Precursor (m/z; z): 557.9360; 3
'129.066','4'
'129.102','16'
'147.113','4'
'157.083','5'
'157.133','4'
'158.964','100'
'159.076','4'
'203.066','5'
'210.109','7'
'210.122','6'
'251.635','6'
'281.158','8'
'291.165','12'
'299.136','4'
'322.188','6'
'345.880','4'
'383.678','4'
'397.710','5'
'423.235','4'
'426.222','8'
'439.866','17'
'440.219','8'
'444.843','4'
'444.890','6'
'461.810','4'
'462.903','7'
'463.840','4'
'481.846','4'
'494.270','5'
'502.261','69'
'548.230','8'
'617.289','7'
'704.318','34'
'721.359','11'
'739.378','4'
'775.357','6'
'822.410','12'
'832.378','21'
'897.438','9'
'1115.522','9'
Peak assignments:
- 147.113: y1 +K
- 291.165: y3 +SG
- 502.261: y5 +PN
- 251.635: y5++
- 617.289: y6 +D
- 704.318: y7 +S
- 775.357: y8 +A
- 832.378: y9 +G
- 322.188: b3 +AIH
- 423.235: b4 +T
- 494.270: b5 +A
- 739.378: b8 +TSG
- 897.438: b10 +TG
- 129.102: y1-H2O
- 721.359: b8-H2O
- 822.410: b9-H2O
- 440.219: b10-H2O++
- 157.133: a2
- 129.066: int. GA
- 159.076: int. GT
- 203.066: int. SD
- 299.136: int. PNS
Sequence: AIHTATSGTGASDPNSGK
Confidence in the match: 0.99
Lower-ranked matches: -
Mods: none | Molecular formula: C67H110N22O28 | Error: +0.1 ppm | Share of listed intensity explained: 55% | Cleavages seen: 11 of 17 | From protein: Putative blue (Type 1) copper domain protein (NVIE_027550, A0A060HVG4) | Species: Nitrososphaera viennensis | Cleavage: one end was not made by the enzyme

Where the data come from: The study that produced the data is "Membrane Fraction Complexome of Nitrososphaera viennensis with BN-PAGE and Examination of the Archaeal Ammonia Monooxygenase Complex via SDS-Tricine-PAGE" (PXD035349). The sample material stems from Nitrososphaera viennensis EN76. Sample conditions: strain: EN76; material: membrane fraction; medium: freshwater medium with ammonium chloride and pyruvate; setting: continuous bioreactor culture; extract: n-dodecyl-beta-D-maltoside solubilised membrane proteins, gel bands. Protease for the digest: trypsin. Instrument used: Q Exactive HF. The peak lists were processed by MaxQuant, which moves fragments of known charge to their 1+ m/z.